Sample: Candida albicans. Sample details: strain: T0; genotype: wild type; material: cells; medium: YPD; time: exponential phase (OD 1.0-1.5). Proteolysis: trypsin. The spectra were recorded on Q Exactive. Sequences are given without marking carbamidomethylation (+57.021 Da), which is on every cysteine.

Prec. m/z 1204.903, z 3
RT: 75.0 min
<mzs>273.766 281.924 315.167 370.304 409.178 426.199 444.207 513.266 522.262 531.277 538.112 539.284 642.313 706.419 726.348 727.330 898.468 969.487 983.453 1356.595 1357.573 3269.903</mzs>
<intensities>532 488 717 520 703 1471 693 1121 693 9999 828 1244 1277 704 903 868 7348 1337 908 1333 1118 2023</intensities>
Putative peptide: DNLTLWTDLSEAPAATEEQQQSSQAPAAQPTEGK, probability 0.60
Observed mass: 3611.687 Da
Fragment ions: {"531.277": "y5", "898.468": "y9", "969.487": "y10", "444.207": "b4", "513.266": "y5-H2O", "642.313": "y6-NH3", "426.199": "b4-H2O", "539.284": "b5-H2O", "726.348": "b6-NH3", "315.167": "a3"}